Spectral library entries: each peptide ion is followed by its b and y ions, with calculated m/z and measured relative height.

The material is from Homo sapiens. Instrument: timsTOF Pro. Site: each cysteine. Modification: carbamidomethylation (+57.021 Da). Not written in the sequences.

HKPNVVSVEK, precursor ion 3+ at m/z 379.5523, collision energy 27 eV
276.16   88 [y2]; 375.22   100 [y3]; 462.26   38 [y4]; 477.26   59 [b4];
500.30   17 [y9^2+]; 561.32   17 [y5]; 576.33   36 [b5]

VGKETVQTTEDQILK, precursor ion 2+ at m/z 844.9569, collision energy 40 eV
260.20   58 [y2]; 285.19   34 [b3]; 373.28   29 [y3]; 414.23   47 [b4];
501.34   61 [y4]; 515.28   66 [b5]; 614.35   76 [b6]; 616.37   28 [y5];
742.41   26 [b7]; 745.41   9 [y6]; 843.46   27 [b8]; 846.46   100 [y7];
944.50   35 [b9]; 947.50   16 [y8]; 1075.56   42 [y9]; 1174.63   35 [y10];
1188.57   18 [b11]; 1275.68   34 [y11]; 1429.72   8 [b13]

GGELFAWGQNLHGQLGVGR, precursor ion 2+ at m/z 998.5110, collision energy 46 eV
244.09   88 [b3]; 357.18   72 [b4]; 388.23   68 [y4]; 504.25   100 [b5];
575.28   57 [b6]; 629.37   15 [y6]; 686.39   49 [y7]; 823.45   66 [y8];
1050.58   15 [y10]; 1235.66   84 [y12]; 1639.85   15 [y15]

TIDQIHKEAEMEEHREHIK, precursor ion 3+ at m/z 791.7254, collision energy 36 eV
215.14   17 [b2]; 330.17   28 [b3]; 397.26   47 [y3]; 410.23   100 [y6^2+];
458.22   38 [b4]; 474.75   40 [y7^2+]; 526.30   13 [y4]; 571.31   42 [b5];
604.80   28 [y9^2+]; 669.32   31 [y10^2+]; 682.40   34 [y5]; 704.84   8 [y11^2+];
708.37   40 [b6]; 769.36   28 [y12^2+]; 777.86   35 [b13^2+]; 819.46   15 [y6];
833.40   31 [y13^2+]; 836.46   34 [b7]; 901.93   15 [y14^2+]; 958.48   15 [y15^2+];
965.51   16 [b8]; 1022.51   8 [y16^2+]; 1057.49   7 [b17^2+]; 1080.02   24 [y17^2+];
1114.03   18 [b18^2+]; 1165.58   28 [b10]; 1337.63   13 [y10]

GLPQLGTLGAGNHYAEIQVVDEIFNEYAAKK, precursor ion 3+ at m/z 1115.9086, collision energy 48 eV
346.24   88 [y3]; 396.22   32 [b4]; 509.31   51 [b5]; 566.33   49 [b6];
580.35   27 [y5]; 763.40   35 [y13^2+]; 780.46   45 [b8]; 790.40   51 [b16^2+];
823.43   36 [y7]; 908.52   39 [b10]; 910.97   13 [b18^2+]; 965.54   42 [b11];
970.50   51 [y8]; 1010.04   100 [b20^2+]; 1067.55   47 [b21^2+]; 1219.60   31 [y21^2+];
1255.12   46 [y22^2+]; 1283.63   32 [y23^2+]; 1419.21   72 [y26^2+]; 1426.72   45 [y12];
1450.74   79 [b15]; 1475.75   62 [y27^2+]

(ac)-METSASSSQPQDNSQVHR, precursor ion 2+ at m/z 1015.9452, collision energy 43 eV
312.18   40 [y2]; 404.15   44 [b3]; 411.25   55 [y3]; 539.30   76 [y4];
562.22   44 [b5]; 649.25   85 [b6]; 740.38   42 [y6]; 855.41   42 [y7];
951.37   67 [b9]; 1080.52   100 [y9]; 1208.58   75 [y10]; 1295.61   64 [y11];
1469.67   95 [y13]; 1627.74   18 [y15]